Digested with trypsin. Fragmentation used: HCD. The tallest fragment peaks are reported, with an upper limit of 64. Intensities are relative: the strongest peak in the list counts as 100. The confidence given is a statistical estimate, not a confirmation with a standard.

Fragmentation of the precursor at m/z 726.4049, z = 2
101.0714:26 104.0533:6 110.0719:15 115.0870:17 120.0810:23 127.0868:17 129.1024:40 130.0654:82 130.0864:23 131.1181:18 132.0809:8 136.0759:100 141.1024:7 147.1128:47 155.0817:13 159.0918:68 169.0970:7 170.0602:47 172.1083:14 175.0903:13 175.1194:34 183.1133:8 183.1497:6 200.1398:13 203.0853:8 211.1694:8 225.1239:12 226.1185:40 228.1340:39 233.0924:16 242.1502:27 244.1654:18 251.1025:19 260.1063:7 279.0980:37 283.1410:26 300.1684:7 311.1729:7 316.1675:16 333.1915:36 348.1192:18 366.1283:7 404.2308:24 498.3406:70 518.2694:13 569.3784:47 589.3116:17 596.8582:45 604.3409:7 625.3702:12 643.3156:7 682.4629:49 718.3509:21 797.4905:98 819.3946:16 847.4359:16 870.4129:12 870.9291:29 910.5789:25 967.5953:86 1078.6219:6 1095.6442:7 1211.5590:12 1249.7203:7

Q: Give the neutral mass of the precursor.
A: Neutral mass = 2 × (m/z − 1.00728) = 1450.795 Da.

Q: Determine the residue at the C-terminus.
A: R = arginine.

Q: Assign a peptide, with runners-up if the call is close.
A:
  MAGPQGLDLAPILR | 0.99

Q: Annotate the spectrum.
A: immonium Q at 101.0714 | immonium M at 104.0533 | a2+ at 175.0903 | y1+ at 175.1194 | b2+ at 203.0853 | int(AGP) at 226.1185 | b3+ at 260.1063 | int(GPQ) at 283.1410 | y4+ at 498.3406 | y5+ at 569.3784 | y11++ at 596.8582 | y12++ at 625.3702 | y6+ at 682.4629 | y7+ at 797.4905 | y8+ at 910.5789 | y9+ at 967.5953 | y10-NH3+ at 1078.6219 | y12+ at 1249.7203

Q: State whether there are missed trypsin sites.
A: Missed sites: 0.

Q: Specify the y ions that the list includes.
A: y1, y4, y5, y6, y7, y8, y9, y11 and y12.